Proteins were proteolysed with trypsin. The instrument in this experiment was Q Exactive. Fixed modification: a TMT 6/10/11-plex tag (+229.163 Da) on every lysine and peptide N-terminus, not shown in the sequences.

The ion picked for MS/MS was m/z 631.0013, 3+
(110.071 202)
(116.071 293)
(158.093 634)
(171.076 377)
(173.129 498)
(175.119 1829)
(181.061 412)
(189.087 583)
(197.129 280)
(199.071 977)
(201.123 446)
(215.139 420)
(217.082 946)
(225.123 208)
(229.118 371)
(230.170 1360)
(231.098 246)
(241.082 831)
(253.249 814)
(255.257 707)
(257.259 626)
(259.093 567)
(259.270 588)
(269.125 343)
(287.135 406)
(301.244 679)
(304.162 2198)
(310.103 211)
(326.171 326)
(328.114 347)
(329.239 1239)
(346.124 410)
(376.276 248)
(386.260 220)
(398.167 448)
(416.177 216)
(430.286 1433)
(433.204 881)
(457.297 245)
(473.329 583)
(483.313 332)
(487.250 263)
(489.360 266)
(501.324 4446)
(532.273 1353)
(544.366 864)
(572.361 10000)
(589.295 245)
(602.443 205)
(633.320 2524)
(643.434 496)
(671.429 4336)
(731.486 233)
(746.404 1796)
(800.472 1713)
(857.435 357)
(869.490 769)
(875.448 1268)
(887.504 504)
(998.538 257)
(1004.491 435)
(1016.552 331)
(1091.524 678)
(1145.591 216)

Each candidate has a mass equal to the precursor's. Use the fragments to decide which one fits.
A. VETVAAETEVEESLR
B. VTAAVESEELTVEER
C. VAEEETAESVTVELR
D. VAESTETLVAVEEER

Choice B, VTAAVESEELTVEER.

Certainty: 99%
Fragment annotation: y1-NH3 158.093, internal TV-CO 173.129, y1 175.119, internal ES-CO 189.087, internal LT-H2O 197.129, internal ES-H2O 199.071, internal TV 201.123, internal LT 215.139, internal ES 217.082, internal VE 229.118, cleaved tag 230.170, internal EE-CO 231.098, internal EE-H2O 241.082, internal EE 259.093, y2-NH3 287.135, a1 301.244, y2 304.162, internal ESE-H2O 328.114, b1 329.239, internal ESE 346.124, y3-NH3 416.177, b2 430.286, y3 433.204, a3 473.329, b3-H2O 483.313, b3 501.324, y4 532.273, a4 544.366, b4 572.361, y5 633.320, a5 643.434, b5 671.429, y6 746.404, b6 800.472, y7-H2O 857.435, b7-H2O 869.490, y7 875.448, b7 887.504, b8-H2O 998.538, y8 1004.491, b8 1016.552, y9 1091.524, b9 1145.591